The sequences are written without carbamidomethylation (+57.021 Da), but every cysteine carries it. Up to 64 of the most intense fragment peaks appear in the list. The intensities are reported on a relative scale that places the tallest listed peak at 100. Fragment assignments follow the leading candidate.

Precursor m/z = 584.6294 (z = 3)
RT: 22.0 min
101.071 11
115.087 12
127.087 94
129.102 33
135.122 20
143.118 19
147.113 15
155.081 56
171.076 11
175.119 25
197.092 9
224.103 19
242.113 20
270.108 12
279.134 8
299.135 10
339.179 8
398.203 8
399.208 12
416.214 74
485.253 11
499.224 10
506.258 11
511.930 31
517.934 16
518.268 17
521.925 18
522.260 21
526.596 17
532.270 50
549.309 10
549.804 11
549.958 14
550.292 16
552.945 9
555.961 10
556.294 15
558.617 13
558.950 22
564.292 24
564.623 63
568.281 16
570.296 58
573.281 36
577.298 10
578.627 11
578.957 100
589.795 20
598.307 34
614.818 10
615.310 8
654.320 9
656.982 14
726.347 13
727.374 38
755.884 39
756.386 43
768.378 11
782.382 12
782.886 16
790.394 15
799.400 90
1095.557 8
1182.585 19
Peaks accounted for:
147.113  y1
416.214  y4
614.818  y12^2
727.374  y14^2
755.884  y15^2
799.400  y16^2
155.081  b2
242.113  b3
299.135  b4
129.102  y1-18
398.203  y4-18
577.298  y11-18^2
790.394  y16-18^2
224.103  b3-18
127.087  a2
578.627  precursor-18^3
578.957  precursor-17^3
270.108  int(PGD)
101.071  imm(Q)
756.386  y15^2 isotope
Assignment: GPSGPQGIRGDKGEPGDK (good, 90%)
Calculated mass: 1750.8598 Da; Intensity explained: 47%; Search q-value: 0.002; Protein's organism: Mus musculus; Neutral mass: 1750.866 Da; Stretches of unproven order: G1-P2, P5-Q6, G7-E14, P15-D17

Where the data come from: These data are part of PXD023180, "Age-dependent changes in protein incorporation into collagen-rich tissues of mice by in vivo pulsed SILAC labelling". The sample was obtained from Mus musculus. Experimental condition: treatment: pulsed SILAC heavy lysine diet. Proteins were proteolysed with trypsin. These are HCD spectra.